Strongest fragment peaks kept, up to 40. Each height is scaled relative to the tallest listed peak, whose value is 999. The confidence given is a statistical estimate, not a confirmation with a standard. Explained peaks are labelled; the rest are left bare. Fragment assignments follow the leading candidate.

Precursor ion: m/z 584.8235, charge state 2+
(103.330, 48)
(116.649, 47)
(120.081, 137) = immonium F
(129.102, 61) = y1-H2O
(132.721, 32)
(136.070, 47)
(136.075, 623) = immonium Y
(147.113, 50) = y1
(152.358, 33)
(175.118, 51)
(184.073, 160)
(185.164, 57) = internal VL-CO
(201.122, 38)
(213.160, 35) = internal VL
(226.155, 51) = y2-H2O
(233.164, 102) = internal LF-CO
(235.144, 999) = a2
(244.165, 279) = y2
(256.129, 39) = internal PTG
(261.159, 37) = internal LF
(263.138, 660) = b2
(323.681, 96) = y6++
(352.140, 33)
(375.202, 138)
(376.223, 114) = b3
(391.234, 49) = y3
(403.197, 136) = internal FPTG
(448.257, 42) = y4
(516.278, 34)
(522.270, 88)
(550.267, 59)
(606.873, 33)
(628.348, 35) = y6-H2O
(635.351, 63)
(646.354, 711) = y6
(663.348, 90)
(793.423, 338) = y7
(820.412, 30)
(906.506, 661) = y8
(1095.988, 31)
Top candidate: YVLFPTGFPK
Estimated confidence: 99%
Could also be: none
Calculated mass: 1167.6328 Da; Intensity explained: 83%; Bonds covered: 7 of 9; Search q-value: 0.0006; Protein match: Uncharacterized protein (AWC38_SpisGene4292, A0A2B4SPA7); Organism: Stylophora pistillata; Observed mass: 1167.632 Da; Peptide ends: one end was not made by the enzyme; Stretches of unproven order: Y1-V2, P5-T6

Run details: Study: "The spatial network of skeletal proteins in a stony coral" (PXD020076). This one is from Stylophora pistillata. Sample details: material: skeleton (cleaned skeletal powder); treatment: BS3 cross-linking; extract: EDTA-soluble skeletal organic matrix. The peptides result from digestion with trypsin. Spectra were acquired on Q Exactive HF.